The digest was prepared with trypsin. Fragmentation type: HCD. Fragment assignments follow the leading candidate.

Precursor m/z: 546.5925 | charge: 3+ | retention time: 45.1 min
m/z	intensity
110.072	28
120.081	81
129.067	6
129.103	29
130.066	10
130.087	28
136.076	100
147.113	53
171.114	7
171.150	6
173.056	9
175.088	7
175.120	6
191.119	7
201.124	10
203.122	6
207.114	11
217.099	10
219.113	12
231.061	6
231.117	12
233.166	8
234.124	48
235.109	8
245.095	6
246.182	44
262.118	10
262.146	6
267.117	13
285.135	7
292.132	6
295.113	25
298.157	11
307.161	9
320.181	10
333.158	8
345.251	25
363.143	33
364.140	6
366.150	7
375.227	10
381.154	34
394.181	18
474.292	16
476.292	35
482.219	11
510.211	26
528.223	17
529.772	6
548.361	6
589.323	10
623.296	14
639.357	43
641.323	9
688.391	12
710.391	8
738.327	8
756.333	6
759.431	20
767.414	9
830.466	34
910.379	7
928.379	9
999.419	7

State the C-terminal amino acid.
It is lysine (K).

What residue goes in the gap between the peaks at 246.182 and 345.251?
With a residue mass of 99.068, valine (V) matches the gap of 99.069.

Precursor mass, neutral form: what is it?
A neutral mass of 1636.756 Da follows from (m/z − 1.00728) × 3.

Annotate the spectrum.
147.113 y1+; 246.182 y2+; 345.251 y3+; 476.292 y4+; 639.357 y5+; 320.181 y5++; 710.391 y6+; 767.414 y7+; 381.154 b3+; 528.223 b4+; 756.333 b6+; 928.379 b8+; 999.419 b9+; 129.103 y1-H2O+; 130.087 y1-NH3+; 363.143 b3-H2O+; 510.211 b4-H2O+; 623.296 b5-H2O+; 738.327 b6-H2O+; 910.379 b8-H2O+; 129.067 internal GA; 173.056 internal DG; 203.122 internal MV-CO; 207.114 internal AY-CO; 231.061 internal DD; 231.117 internal MV; 235.109 internal AY; 267.117 internal YM-CO; 285.135 internal HF; 292.132 internal GAY; 295.113 internal YM; 366.150 internal AYM; 394.181 internal YMV; 110.072 immonium H; 120.081 immonium F; 136.076 immonium Y

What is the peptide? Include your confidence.
ENHFLDDGAYMVVK
Assignment confidence: confident

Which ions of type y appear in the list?
y1, y2, y3, y4, y5, y6 and y7.

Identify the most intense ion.
The ion immonium Y accounts for m/z 136.076: the immonium ion of tyrosine.

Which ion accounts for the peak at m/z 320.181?
m/z 320.181 is labelled y5++, which refers to the last 5 residues (YMVVK), charge 2+.